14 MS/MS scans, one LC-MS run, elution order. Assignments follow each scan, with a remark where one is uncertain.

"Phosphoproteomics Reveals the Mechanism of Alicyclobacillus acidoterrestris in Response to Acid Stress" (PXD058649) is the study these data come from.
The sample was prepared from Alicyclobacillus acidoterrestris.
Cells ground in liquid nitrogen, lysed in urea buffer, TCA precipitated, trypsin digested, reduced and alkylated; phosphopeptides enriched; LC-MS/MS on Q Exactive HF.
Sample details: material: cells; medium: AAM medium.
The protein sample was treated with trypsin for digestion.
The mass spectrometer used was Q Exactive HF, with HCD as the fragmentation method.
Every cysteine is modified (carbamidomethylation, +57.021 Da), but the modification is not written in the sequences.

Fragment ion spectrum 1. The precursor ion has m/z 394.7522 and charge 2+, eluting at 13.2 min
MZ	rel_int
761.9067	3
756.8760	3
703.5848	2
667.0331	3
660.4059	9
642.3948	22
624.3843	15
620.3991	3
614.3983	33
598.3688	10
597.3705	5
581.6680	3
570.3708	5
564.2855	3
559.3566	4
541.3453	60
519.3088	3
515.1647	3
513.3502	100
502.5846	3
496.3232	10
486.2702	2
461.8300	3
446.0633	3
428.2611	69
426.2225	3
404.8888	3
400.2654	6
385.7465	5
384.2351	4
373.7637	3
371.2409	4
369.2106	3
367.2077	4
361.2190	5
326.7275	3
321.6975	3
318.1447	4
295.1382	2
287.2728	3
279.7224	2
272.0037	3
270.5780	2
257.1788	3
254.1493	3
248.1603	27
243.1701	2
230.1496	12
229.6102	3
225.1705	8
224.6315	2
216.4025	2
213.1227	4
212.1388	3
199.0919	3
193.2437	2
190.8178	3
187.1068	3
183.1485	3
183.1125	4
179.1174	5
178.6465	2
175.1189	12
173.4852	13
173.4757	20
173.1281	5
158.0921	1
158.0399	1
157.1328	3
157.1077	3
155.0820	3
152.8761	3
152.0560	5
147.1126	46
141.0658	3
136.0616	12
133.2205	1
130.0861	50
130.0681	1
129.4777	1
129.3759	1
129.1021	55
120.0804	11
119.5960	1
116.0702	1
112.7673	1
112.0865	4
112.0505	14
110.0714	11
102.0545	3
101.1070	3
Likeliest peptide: RITGITK (confidence 0.70); else anything else (confidence 0.30)
Assigned peaks:
* 147.1126 = y1
* 248.1603 = y2
* 519.3088 = y5
* 371.2409 = b3
* 428.2611 = b4
* 541.3453 = b5
* 642.3948 = b6
* 321.6975 = b6²⁺
* 129.1021 = y1-H2O
* 130.0861 = y1-NH3
* 230.1496 = y2-H2O
* 624.3843 = b6-H2O
* 400.2654 = a4
* 513.3502 = a5
* 614.3983 = a6
* 385.7465 = precursor-H2O²⁺
* 101.1070 = imm. K
* 112.0865 = imm. R-NH3

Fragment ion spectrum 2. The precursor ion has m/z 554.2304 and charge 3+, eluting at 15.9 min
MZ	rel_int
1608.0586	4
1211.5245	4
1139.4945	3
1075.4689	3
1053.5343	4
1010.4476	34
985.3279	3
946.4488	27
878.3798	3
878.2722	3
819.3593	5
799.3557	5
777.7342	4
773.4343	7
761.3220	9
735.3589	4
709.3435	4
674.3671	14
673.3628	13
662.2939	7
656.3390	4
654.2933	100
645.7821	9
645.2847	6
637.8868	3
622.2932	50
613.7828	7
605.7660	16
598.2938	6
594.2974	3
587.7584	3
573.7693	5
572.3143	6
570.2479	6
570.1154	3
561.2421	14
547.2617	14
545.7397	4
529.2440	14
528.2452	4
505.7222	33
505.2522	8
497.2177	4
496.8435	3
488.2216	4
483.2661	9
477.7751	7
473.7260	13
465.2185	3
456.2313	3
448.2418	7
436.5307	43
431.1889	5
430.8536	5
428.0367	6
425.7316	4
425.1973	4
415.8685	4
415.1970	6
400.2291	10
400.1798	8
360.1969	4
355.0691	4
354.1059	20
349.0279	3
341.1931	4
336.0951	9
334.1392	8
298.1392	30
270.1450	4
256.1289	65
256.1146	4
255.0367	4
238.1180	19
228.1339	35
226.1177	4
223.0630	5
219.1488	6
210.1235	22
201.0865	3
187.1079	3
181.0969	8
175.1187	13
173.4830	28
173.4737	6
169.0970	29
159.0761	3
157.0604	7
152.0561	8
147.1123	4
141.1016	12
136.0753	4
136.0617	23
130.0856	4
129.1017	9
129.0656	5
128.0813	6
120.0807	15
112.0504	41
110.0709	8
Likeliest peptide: S(+79.97)SVPAEPNHDM(+15.99)PQR (confidence 0.70); else SS(+79.97)VPAEPNHDM(+15.99)PQR (confidence 0.30)
Assigned peaks, taking the likeliest candidate:
* 175.1187 = y1
* 400.2291 = y3
* 547.2617 = y4
* 662.2939 = y5
* 799.3557 = y6
* 400.1798 = y6²⁺
* 1010.4476 = y8
* 505.7222 = y8²⁺
* 1139.4945 = y9
* 570.2479 = y9²⁺
* 605.7660 = y10²⁺
* 654.2933 = y11²⁺
* 436.5307 = y11³⁺
* 255.0367 = b2
* 354.1059 = b3
* 483.2661 = y4-CH4SO
* 598.2938 = y5-CH4SO
* 946.4488 = y8-CH4SO
* 473.7260 = y8-CH4SO²⁺
* 497.2177 = y8-NH3²⁺
* 561.2421 = y9-H2O²⁺
* 573.7693 = y10-CH4SO²⁺
* 622.2932 = y11-CH4SO²⁺
* 645.2847 = y11-H2O²⁺
* 645.7821 = y11-NH3²⁺
* 157.0604 = b2-H3PO4
* 256.1289 = b3-H3PO4
* 336.0951 = b3-H2O
* 298.1392 = int(PAE)
* 110.0709 = imm. H

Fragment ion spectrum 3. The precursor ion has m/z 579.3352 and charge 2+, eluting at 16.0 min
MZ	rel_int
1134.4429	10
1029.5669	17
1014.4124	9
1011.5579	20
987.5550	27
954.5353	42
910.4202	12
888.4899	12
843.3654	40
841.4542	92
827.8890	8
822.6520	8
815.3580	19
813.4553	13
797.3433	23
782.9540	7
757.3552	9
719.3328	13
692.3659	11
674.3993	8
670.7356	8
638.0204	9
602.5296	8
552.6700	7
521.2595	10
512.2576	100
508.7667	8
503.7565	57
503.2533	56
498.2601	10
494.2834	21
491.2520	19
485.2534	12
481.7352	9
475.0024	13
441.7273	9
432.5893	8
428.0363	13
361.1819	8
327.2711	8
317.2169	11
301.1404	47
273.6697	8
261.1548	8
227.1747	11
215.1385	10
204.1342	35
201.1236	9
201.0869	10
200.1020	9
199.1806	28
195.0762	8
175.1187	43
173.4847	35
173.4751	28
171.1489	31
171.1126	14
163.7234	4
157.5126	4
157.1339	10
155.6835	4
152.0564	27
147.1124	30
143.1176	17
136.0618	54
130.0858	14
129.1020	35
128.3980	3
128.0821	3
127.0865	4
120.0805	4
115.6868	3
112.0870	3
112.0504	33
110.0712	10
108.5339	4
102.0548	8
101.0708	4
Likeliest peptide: AVVQRASEIGK (confidence 0.70); else anything else (confidence 0.30)
Assigned peaks:
* 147.1124 = y1
* 204.1342 = y2
* 317.2169 = y3
* 888.4899 = y8
* 987.5550 = y9
* 494.2834 = y9²⁺
* 171.1126 = b2
* 841.4542 = b8
* 954.5353 = b9
* 1011.5579 = b10
* 129.1020 = y1-H2O
* 130.0858 = y1-NH3
* 143.1176 = a2
* 813.4553 = a8
* 101.0708 = imm. Q
* 102.0548 = imm. E
* 112.0870 = imm. R-NH3

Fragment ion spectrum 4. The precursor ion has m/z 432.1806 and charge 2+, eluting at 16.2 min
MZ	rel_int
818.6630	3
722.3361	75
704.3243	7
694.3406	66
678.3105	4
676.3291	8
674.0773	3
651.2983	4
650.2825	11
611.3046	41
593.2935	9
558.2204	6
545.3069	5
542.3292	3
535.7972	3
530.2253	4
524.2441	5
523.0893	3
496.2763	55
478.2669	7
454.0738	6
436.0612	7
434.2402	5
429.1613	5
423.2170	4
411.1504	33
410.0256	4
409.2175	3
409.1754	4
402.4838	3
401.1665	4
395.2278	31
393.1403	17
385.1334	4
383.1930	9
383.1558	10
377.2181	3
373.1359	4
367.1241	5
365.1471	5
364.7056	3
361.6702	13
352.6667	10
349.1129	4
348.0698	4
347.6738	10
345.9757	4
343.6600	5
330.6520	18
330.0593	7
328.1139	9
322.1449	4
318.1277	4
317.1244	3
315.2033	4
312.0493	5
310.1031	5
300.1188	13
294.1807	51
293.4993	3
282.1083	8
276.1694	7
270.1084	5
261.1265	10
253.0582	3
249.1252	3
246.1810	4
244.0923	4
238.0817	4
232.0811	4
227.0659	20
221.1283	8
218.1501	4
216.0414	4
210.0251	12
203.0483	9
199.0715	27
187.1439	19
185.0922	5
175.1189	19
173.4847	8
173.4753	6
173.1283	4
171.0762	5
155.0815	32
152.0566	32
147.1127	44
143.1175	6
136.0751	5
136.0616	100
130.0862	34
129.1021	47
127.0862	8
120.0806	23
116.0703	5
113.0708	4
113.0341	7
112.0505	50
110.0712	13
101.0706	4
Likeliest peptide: AT(+79.97)DTTFK (confidence 0.98)
Bond coverage: 5 of 6
Assigned peaks:
* 147.1127 = y1
* 294.1807 = y2
* 395.2278 = y3
* 496.2763 = y4
* 611.3046 = y5
* 253.0582 = b2
* 129.1021 = y1-H2O
* 130.0862 = y1-NH3
* 276.1694 = y2-H2O
* 377.2181 = y3-H2O
* 478.2669 = y4-H2O
* 593.2935 = y5-H2O
* 694.3406 = y6-H3PO4
* 347.6738 = y6-H3PO4²⁺
* 155.0815 = b2-H3PO4
* 270.1084 = b3-H3PO4
* 383.1930 = precursor-H3PO4²⁺
* 300.1188 = int(DTT-H2O)
* 318.1277 = int(DTT)
* 120.0806 = imm. F

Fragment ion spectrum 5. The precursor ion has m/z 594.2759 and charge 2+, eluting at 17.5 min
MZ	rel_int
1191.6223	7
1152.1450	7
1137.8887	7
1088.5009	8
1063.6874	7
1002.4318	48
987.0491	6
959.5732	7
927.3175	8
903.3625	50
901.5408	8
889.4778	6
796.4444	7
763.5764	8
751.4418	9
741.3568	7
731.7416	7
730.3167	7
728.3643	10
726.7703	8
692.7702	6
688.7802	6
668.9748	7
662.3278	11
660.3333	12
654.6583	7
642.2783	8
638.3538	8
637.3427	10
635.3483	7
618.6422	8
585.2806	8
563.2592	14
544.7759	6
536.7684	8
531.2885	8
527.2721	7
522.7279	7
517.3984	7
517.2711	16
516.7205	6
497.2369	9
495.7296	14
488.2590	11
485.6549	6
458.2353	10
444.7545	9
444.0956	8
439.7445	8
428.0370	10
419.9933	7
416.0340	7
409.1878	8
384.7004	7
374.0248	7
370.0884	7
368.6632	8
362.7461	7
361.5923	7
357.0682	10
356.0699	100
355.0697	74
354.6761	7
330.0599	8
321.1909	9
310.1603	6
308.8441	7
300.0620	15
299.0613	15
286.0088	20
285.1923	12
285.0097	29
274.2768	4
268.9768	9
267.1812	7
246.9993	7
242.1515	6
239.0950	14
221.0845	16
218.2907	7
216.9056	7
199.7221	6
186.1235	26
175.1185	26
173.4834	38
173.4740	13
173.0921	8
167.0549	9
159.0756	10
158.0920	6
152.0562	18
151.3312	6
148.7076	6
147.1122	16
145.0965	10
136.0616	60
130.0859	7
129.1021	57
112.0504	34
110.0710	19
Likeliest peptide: GKVY(+79.97)ENIER (confidence 0.85); else anything else (confidence 0.15)
Bond coverage: 5 of 8
Assigned peaks:
* 175.1185 = y1
* 531.2885 = y4
* 660.3333 = y5
* 903.3625 = y6
* 1002.4318 = y7
* 186.1235 = b2
* 285.1923 = b3
* 158.0920 = y1-NH3
* 267.1812 = b3-H2O

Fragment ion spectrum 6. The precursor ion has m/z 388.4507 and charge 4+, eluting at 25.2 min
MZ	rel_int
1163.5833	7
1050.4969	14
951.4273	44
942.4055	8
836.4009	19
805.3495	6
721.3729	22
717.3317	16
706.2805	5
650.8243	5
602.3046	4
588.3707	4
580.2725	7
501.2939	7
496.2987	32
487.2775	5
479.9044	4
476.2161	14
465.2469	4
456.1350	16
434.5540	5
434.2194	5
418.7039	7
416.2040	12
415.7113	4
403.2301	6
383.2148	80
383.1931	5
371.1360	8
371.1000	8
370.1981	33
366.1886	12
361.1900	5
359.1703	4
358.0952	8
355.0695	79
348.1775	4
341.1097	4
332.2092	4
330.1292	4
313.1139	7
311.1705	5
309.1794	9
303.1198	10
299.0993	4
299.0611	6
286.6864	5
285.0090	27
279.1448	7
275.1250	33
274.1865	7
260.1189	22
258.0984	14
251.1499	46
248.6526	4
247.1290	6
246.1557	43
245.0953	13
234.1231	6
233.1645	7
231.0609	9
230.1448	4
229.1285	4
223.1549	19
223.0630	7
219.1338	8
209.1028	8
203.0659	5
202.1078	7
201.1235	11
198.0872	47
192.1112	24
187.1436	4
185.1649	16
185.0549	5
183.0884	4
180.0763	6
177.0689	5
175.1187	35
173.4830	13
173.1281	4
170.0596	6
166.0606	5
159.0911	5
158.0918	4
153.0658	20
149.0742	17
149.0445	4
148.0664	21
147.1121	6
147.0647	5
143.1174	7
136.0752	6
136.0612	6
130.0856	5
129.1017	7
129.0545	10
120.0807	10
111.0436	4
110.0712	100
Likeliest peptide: no confident match

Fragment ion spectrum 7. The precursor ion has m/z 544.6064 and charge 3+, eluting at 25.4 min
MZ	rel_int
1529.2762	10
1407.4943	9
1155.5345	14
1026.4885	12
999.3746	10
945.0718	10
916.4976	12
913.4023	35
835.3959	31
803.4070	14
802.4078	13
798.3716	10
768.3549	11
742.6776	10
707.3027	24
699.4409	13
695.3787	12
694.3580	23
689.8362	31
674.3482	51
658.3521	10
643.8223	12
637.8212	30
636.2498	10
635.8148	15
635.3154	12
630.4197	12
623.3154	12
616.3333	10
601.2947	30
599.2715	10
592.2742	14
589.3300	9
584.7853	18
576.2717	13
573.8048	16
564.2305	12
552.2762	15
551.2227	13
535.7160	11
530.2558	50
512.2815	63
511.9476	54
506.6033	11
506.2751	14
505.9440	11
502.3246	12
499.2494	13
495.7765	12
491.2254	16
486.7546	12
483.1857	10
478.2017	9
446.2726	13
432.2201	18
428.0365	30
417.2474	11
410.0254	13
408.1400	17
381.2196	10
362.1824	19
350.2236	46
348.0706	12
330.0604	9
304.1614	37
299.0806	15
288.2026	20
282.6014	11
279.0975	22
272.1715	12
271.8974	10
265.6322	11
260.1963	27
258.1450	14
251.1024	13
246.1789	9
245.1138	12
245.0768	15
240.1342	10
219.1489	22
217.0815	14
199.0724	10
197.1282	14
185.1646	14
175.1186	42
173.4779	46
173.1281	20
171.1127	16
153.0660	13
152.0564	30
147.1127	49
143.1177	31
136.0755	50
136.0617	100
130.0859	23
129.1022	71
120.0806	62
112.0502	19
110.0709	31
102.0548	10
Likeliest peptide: (-17.03)-QIHETDKS(+79.97)KIEIK (confidence 0.95)
Bond coverage: 9 of 12
Assigned peaks:
* 147.1127 = y1
* 260.1963 = y2
* 502.3246 = y4
* 630.4197 = y5
* 635.8148 = y10²⁺
* 362.1824 = b3
* 491.2254 = b4
* 592.2742 = b5
* 707.3027 = b6
* 835.3959 = b7
* 129.1022 = y1-H2O
* 130.0859 = y1-NH3
* 699.4409 = y6-H3PO4
* 350.2236 = y6-H3PO4²⁺
* 637.8212 = b11-H3PO4²⁺
* 197.1282 = a2
* 511.9476 = precursor-H3PO4³⁺
* 483.1857 = int(HETD)
* 102.0548 = imm. E
* 110.0709 = imm. H
* 512.2815 = precursor-H3PO4³⁺ 13C

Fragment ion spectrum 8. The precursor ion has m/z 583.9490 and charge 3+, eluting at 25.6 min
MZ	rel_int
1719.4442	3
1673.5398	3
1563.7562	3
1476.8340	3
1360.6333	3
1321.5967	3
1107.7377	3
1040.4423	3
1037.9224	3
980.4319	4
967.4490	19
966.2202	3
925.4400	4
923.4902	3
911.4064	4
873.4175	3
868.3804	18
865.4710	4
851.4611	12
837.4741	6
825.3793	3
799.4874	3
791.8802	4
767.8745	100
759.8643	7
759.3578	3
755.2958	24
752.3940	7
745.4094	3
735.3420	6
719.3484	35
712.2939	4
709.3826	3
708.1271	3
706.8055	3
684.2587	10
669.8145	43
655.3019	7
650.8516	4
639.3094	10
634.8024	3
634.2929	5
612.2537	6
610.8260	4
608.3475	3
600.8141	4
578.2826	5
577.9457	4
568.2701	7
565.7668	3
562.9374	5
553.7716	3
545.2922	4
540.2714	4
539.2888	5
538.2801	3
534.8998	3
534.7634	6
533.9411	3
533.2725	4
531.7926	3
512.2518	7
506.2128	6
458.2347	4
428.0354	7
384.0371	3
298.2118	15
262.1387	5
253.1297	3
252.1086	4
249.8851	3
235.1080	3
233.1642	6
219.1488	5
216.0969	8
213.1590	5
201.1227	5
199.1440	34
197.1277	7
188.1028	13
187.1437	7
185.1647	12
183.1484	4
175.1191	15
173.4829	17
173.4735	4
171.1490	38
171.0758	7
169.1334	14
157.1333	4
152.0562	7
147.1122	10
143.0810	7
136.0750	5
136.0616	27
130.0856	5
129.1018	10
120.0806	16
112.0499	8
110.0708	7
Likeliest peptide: NTPVAAREGLEYCNR (confidence 0.98)
Bond coverage: 8 of 14
Assigned peaks:
* 175.1191 = y1
* 612.2537 = y4
* 911.4064 = y7
* 1040.4423 = y8
* 634.2929 = y10²⁺
* 669.8145 = y11²⁺
* 719.3484 = y12²⁺
* 767.8745 = y13²⁺
* 512.2518 = y13³⁺
* 216.0969 = b2
* 1321.5967 = y11-NH3
* 759.3578 = y13-NH3²⁺
* 188.1028 = a2
* 577.9457 = precursor-H2O³⁺
* 578.2826 = precursor-NH3³⁺
* 136.0750 = imm. Y

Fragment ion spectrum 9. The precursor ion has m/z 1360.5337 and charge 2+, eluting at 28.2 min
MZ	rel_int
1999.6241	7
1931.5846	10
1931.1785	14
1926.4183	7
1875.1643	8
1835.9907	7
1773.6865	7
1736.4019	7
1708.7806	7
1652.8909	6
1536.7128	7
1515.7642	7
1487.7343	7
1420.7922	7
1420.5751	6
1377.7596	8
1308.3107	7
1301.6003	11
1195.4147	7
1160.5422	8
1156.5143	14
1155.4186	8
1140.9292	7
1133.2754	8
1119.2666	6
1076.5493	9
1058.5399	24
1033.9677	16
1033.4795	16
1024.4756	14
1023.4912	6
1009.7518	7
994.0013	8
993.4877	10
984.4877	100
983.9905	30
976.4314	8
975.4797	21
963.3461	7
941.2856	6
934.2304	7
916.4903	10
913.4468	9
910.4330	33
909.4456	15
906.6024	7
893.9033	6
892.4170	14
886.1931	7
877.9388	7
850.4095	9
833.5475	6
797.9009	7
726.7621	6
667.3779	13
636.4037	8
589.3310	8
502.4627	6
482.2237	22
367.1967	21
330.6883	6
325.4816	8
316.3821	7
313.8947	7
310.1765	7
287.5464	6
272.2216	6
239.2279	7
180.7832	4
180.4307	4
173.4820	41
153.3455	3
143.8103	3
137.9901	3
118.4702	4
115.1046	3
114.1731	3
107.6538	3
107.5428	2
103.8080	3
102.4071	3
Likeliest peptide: unknown

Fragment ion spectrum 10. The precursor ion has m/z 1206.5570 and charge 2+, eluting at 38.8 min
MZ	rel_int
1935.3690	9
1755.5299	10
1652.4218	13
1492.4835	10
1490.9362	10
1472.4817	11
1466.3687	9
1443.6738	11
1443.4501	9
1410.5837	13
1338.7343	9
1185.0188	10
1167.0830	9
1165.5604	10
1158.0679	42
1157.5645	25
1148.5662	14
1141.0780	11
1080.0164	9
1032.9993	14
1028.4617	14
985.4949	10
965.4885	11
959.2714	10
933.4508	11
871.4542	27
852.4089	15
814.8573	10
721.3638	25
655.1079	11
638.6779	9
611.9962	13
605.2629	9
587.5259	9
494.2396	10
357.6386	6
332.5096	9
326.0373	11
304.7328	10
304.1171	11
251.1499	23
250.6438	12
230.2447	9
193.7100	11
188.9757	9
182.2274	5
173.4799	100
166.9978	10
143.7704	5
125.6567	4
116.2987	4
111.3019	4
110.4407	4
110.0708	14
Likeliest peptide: HLGADAGVMIS(+79.97)ASHNPVEDNGIK (confidence 0.45); else HLGADAGVMISAS(+79.97)HNPVEDNGIK (confidence 0.45)
Assigned peaks, taking the likeliest candidate:
* 871.4542 = y8
* 985.4949 = y9
* 251.1499 = b2
* 494.2396 = b5
* 721.3638 = b8
* 852.4089 = b9
* 965.4885 = b10
* 1443.6738 = b15-H3PO4
* 1157.5645 = precursor-H3PO4²⁺
* 110.0708 = imm. H
* 1158.0679 = precursor-H3PO4²⁺ 13C

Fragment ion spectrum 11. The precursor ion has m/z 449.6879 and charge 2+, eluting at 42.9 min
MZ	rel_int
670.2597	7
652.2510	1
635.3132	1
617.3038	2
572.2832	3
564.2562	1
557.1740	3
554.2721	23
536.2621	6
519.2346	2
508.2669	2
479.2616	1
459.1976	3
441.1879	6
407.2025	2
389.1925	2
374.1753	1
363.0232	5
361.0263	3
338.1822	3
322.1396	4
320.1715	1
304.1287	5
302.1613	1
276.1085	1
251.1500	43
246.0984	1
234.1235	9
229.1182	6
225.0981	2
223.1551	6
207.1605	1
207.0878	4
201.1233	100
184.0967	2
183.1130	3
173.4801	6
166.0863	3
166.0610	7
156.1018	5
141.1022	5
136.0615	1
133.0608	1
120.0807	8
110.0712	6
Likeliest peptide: DILHSS(+79.97)F (confidence 0.45); else DILHS(+79.97)SF (confidence 0.30); else anything else (confidence 0.25)
Assigned peaks, taking the likeliest candidate:
* 166.0863 = y1
* 557.1740 = y4
* 670.2597 = y5
* 229.1182 = b2
* 479.2616 = b4
* 322.1396 = y3-H3PO4
* 459.1976 = y4-H3PO4
* 572.2832 = y5-H3PO4
* 652.2510 = y5-H2O
* 635.3132 = b6-H3PO4
* 201.1233 = a2
* 207.0878 = int(HS-H2O)
* 223.1551 = int(LH-CO)
* 225.0981 = int(HS)
* 251.1500 = int(LH)
* 320.1715 = int(LHS-H2O)
* 338.1822 = int(LHS)
* 110.0712 = imm. H
* 120.0807 = imm. F

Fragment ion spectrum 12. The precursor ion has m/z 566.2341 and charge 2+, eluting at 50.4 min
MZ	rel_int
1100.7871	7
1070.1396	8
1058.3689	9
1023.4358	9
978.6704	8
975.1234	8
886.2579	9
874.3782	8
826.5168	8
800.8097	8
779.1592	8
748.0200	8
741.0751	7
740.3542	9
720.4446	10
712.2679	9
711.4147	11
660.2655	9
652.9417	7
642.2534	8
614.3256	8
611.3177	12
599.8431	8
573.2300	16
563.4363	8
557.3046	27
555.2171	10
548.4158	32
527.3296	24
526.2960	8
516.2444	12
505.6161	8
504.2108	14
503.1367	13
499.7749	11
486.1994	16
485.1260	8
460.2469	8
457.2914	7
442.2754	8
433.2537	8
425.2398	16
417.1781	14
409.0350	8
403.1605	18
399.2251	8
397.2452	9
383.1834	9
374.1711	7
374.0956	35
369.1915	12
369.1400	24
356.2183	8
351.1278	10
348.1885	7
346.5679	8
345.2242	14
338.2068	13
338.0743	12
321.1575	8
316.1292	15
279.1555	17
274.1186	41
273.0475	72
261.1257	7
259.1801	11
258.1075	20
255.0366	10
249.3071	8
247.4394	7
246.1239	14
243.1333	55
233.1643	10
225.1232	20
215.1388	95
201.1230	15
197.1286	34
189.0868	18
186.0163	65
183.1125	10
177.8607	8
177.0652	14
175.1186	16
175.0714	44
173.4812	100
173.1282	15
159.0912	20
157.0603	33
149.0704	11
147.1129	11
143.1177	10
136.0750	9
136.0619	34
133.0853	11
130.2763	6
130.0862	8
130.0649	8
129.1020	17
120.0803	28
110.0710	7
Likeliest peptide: ELLSWETSS(+79.97) (confidence 0.65); else ELLSWETS(+79.97)S (confidence 0.25)
Assigned peaks, taking the likeliest candidate:
* 186.0163 = y1
* 273.0475 = y2
* 374.0956 = y3
* 503.1367 = y4
* 243.1333 = b2
* 356.2183 = b3
* 175.0714 = y2-H3PO4
* 255.0366 = y2-H2O
* 485.1260 = y4-H2O
* 225.1232 = b2-H2O
* 338.2068 = b3-H2O
* 425.2398 = b4-H2O
* 611.3177 = b5-H2O
* 740.3542 = b6-H2O
* 215.1388 = a2
* 403.1605 = int(SWE)
* 417.1781 = int(WET)
* 504.2108 = int(SWET)
* 516.2444 = int(LSWE)
* 159.0912 = imm. W

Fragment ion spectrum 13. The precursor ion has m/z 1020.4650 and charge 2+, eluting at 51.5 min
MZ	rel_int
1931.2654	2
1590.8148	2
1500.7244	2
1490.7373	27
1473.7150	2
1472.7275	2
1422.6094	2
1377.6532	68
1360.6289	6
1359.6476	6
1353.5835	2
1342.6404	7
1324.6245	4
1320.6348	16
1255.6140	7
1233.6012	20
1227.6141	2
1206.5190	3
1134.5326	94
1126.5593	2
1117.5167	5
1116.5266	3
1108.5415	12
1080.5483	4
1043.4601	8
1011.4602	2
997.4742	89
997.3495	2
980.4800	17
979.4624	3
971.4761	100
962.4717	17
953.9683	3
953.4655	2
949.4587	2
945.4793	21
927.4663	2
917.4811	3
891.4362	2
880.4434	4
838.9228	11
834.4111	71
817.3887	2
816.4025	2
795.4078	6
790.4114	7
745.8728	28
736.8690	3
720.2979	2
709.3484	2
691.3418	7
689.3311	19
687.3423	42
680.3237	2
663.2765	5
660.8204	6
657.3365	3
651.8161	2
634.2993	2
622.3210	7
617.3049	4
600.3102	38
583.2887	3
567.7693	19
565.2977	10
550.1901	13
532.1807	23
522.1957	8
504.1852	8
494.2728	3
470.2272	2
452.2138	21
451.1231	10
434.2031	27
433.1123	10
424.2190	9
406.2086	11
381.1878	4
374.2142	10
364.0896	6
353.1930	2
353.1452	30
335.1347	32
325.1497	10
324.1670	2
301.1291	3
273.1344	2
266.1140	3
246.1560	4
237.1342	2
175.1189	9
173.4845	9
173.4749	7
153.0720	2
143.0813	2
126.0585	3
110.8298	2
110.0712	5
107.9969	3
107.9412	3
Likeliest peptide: (-17.03)-QAT(+79.97)SVLGSVHYFSPEQAR (confidence 0.98)
Bond coverage: 14 of 17
Assigned peaks:
* 175.1189 = y1
* 246.1560 = y2
* 374.2142 = y3
* 600.3102 = y5
* 687.3423 = y6
* 834.4111 = y7
* 997.4742 = y8
* 1134.5326 = y9
* 567.7693 = y9²⁺
* 1233.6012 = y10
* 617.3049 = y10²⁺
* 1320.6348 = y11
* 660.8204 = y11²⁺
* 1377.6532 = y12
* 689.3311 = y12²⁺
* 1490.7373 = y13
* 745.8728 = y13²⁺
* 795.4078 = y14²⁺
* 838.9228 = y15²⁺
* 364.0896 = b3
* 451.1231 = b4
* 550.1901 = b5
* 663.2765 = b6
* 720.2979 = b7
* 1043.4601 = b10
* 1206.5190 = b11
* 1353.5835 = b12
* 583.2887 = y5-NH3
* 816.4025 = y7-H2O
* 817.3887 = y7-NH3
* 979.4624 = y8-H2O
* 1116.5266 = y9-H2O
* 651.8161 = y11-H2O²⁺
* 1359.6476 = y12-H2O
* 1360.6289 = y12-NH3
* 680.3237 = y12-H2O²⁺
* 1472.7275 = y13-H2O
* 1473.7150 = y13-NH3
* 736.8690 = y13-H2O²⁺
* 880.4434 = y16-H3PO4²⁺
* 266.1140 = b3-H3PO4
* 353.1452 = b4-H3PO4
* 433.1123 = b4-H2O
* 452.2138 = b5-H3PO4
* 532.1807 = b5-H2O
* 565.2977 = b6-H3PO4
* 622.3210 = b7-H3PO4
* 709.3484 = b8-H3PO4
* 945.4793 = b10-H3PO4
* 1108.5415 = b11-H3PO4
* 1255.6140 = b12-H3PO4
* 1342.6404 = b13-H3PO4
* 1422.6094 = b13-H2O
* 522.1957 = a5
* 971.4761 = precursor-H3PO4²⁺
* 1011.4602 = precursor-H2O²⁺
* 237.1342 = int(VH)
* 273.1344 = int(HY-CO)
* 301.1291 = int(HY)
* 324.1670 = int(SVH)
* 381.1878 = int(GSVH)
* 110.0712 = imm. H

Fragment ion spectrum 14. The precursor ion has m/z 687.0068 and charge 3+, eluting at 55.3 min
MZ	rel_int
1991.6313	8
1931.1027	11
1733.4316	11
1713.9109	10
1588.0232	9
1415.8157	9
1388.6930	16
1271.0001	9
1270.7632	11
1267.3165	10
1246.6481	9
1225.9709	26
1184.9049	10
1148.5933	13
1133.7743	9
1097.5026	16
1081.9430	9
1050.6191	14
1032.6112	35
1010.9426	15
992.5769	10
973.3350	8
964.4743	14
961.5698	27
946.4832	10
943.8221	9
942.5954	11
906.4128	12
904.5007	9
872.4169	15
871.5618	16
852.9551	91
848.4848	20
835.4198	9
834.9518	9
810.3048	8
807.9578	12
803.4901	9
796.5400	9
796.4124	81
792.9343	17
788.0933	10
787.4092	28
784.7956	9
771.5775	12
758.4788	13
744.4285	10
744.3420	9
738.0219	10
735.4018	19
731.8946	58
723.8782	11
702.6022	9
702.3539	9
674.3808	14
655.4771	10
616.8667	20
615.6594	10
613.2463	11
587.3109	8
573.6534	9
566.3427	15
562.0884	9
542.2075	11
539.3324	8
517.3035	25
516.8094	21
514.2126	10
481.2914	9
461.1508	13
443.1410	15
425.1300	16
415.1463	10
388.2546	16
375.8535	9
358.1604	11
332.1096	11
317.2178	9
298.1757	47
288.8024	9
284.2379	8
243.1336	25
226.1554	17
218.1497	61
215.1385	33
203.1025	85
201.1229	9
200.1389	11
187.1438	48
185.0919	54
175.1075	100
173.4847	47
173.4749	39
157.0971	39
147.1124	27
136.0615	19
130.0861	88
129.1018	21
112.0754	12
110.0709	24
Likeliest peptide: unknown